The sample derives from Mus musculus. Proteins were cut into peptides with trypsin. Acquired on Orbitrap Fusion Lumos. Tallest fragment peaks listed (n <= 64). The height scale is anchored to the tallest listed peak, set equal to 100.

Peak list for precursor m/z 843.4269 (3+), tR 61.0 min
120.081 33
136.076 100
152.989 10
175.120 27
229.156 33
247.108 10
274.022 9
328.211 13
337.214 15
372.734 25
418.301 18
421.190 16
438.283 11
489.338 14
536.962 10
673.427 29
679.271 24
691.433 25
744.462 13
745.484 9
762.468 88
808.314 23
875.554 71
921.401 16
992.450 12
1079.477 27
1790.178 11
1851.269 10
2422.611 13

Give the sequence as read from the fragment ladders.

A precursor at m/z 843.4269 with charge 3+ means a neutral mass of 2527.259 Da.

y series, C-terminal end first, starting from the mass of water plus a proton (19.018):
y1 175.120: +156.102 = R
y3 421.190: +246.070 = a gap consistent with D + M
y5 679.271: +258.081 = perhaps E + E
y6 808.314: +129.043 = E
y7 921.401: +113.087 = L/I
y8 992.450: +71.049 = A
y9 1079.477: +87.027 = S
Step from the final y ion to the whole peptide (MH+): 1448.79 = a gap, left open

b ladder (N-terminus first), start = proton (1.007):
b1 418.301: +417.294 = L/I with the terminal +304.21
b2 489.338: +71.037 = A
b4 691.433: +202.095 = a gap consistent with A + M, or T + T
b5 762.468: +71.035 = A
b6 875.554: +113.086 = L/I

Joining the ladders at b 875.554 and y 1079.477: 574.24 = a gap, left open

So far the sequence reads [TMTpro]-LA[202.095 Da]AL[574.24 Da]SALE[258.081 Da][246.070 Da]R, with masses in place of the unread parts. L = Leu or Ile.

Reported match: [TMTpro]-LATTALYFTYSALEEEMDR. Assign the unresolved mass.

TT weighs 202.095, for the gap of 202.095.
YFTY weighs 574.243, for the gap of 574.24.
EE weighs 258.085, for the gap of 258.081.
MD weighs 246.067, for the gap of 246.070.
Total: 2527.248 Da calculated, 2527.259 Da from the precursor.

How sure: near certain, 99%
Fragment assignments: imm. F 120.081; imm. Y 136.076; y1 175.120; b1 418.301; y3 421.190; b2 489.338; b4-H2O 673.427; y5 679.271; b4 691.433; b5-H2O 744.462; b5 762.468; y6 808.314; b6 875.554; y7 921.401; y8 992.450; y9 1079.477